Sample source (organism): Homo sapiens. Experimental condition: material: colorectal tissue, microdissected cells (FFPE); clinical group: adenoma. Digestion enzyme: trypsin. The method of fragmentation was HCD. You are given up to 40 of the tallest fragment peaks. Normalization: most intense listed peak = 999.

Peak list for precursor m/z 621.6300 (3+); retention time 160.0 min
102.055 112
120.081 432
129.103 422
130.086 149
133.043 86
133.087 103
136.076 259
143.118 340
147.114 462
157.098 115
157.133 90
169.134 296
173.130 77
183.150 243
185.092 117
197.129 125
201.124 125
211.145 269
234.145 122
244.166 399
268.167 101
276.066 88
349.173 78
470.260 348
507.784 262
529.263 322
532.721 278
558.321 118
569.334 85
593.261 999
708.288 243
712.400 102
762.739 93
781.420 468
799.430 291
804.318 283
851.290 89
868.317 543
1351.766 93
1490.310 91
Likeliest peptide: SPLPLGFSPVC[Carbamidomethyl]DPM[Oxidation]DSK (confidence 99%)
Modifications: carbamidomethylation on C11 and oxidation on M14; Calculated mass: 1861.8590 Da; Matched intensity: 72%; Bond coverage: 9 of 16; Source protein: Multivesicular body subunit 12A (MVB12A, Q96EY5); Species: Homo sapiens; Precursor neutral mass: 1861.868 Da
Assigned peaks:
147.11: y1
234.15: y2
349.17: y3
593.26: y5
708.29: y6
868.32: y7
532.72: y9²⁺
185.09: b2
712.40: b7
799.43: b8
129.10: y1-H2O
130.09: y1-NH3
529.26: y5-CH4SO
804.32: y7-CH4SO
851.29: y7-NH3
781.42: b8-H2O
157.10: a2
169.13: int PV-CO
183.15: int PL-CO
197.13: int PV
211.15: int PL
268.17: int PLG
276.07: int C[Carbamidomethyl]D
120.08: Imm-F
133.04: Imm-C(cam)